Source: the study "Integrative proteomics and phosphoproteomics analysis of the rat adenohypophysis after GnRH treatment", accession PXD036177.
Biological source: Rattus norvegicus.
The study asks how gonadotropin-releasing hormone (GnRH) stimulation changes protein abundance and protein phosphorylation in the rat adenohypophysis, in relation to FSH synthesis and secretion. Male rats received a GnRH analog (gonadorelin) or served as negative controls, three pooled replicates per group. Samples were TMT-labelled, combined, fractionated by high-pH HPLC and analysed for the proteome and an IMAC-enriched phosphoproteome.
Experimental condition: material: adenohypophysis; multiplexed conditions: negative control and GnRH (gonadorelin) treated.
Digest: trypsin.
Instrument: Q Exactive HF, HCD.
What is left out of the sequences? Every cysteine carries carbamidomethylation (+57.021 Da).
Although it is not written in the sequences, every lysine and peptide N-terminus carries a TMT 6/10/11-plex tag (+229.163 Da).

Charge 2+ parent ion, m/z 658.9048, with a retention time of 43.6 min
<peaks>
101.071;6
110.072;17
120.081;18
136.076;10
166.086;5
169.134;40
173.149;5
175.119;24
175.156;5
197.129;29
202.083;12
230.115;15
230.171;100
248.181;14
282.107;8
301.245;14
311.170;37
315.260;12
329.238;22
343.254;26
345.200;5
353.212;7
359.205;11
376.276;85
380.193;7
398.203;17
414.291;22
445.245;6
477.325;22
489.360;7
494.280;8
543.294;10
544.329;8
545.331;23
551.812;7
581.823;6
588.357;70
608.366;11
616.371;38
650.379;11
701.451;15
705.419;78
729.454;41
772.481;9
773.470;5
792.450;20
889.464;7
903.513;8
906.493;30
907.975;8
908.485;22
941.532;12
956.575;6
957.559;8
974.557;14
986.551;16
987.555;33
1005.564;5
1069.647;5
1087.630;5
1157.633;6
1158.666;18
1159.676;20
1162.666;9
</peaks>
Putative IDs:
* LAMAIPDK (prob. 99%)
Mods: only the fixed ones
Elemental formula: C54[13C]8H107N11[15N]2O15S
Precursor mass error: +0.8 ppm
Explained intensity: 38%
Cleavages seen: 6 of 7
Protein: 1,4-alpha-glucan branching enzyme (Gbe1, A0A0G2JTB2)
Order taken from the database: P6-D7
Fragment assignments: [(376.276, "y1"), (588.357, "y3"), (772.481, "y5"), (903.513, "y6"), (974.557, "y7"), (343.254, "b1"), (414.291, "b2"), (545.331, "b3"), (616.371, "b4"), (729.454, "b5"), (941.532, "b7"), (315.260, "a1"), (230.171, "tag ion")]